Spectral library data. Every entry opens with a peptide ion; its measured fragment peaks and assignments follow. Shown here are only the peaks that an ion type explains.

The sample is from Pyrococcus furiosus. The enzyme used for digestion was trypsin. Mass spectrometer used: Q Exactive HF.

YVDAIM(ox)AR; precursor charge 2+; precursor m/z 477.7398
136.076 9999 = Imm-Y
235.144 5478 = a2
628.341 5434 = y6-CH4SO
692.339 1783 = y6
513.312 1401 = y5-CH4SO
577.309 644 = y5
175.118 633 = y1
727.402 331 = y7-CH4SO
263.141 282 = b2
300.153 271 = int DAI
246.155 257 = y2
How sure: 0.99

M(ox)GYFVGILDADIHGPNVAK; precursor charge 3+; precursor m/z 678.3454
368.126 9999 = b3
136.076 8032 = Imm-Y
120.082 6536 = Imm-F
205.065 5592 = b2
129.102 5545 = y1-H2O
585.334 5261 = y6
722.392 3666 = y7
304.127 3465 = b3-CH4SO
147.113 3040 = y1
1136.553 2918 = y11
143.118 2279 = int GI-CO
177.069 2130 = a2
1249.655 1934 = y12
218.150 1724 = y2
110.072 1690 = Imm-H
361.701 1416 = y7++
171.112 1209 = int GI
511.278 1160 = y10++
340.128 1138 = a3
515.197 1032 = b4
835.473 978 = y8
528.311 904 = y5
247.144 872 = int FV
130.086 861 = y1-NH3
How sure: 0.99

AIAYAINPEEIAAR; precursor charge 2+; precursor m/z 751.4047
785.415 9999 = y7
185.129 8329 = b2
899.460 6420 = y8
157.134 6235 = a2
256.167 5122 = b3
1083.568 4711 = y10
306.144 4511 = int AYA
1012.539 4421 = y9
136.076 4406 = Imm-Y
235.108 4148 = int AY
419.229 1852 = b4
175.119 1686 = y1
207.113 1682 = int AY-CO
430.280 1669 = y4
1246.635 1559 = y11
882.429 1000 = y8-NH3
1317.682 968 = y12
490.262 893 = b5
391.232 783 = a4
317.191 653 = y3
How sure: 0.99

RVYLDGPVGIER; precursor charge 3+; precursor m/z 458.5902
474.266 9999 = y4
704.372 5400 = b6
573.336 3530 = y5
175.119 2768 = y1
419.240 2462 = b3
647.350 2130 = b5
686.364 1952 = b6-H2O
143.118 1388 = int GI-CO
532.320 1214 = b4
171.113 839 = int GI
304.159 795 = y2
287.135 695 = y2-NH3
417.245 496 = y3
155.081 482 = int GP
335.698 454 = y6++
256.177 451 = b2
676.377 435 = a6
670.382 418 = y6
136.076 403 = Imm-Y
158.093 368 = y1-NH3
391.245 338 = a3
127.087 328 = int GP-CO
504.329 279 = a4
727.406 239 = y7
How sure: 0.99

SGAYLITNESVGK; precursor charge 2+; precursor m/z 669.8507
136.076 9999 = Imm-Y
216.098 5662 = b3
734.364 5276 = y7
847.448 5114 = y8
145.061 3500 = b2
960.533 1622 = y9
379.162 1432 = b4
351.166 1429 = a4
204.135 1374 = y2
492.244 1262 = b5
390.234 1030 = y4
633.319 821 = y6
474.231 805 = b5-H2O
303.203 757 = y3
129.102 738 = y1-H2O
464.253 725 = a5
186.124 648 = y2-H2O
519.277 647 = y5
How sure: 0.99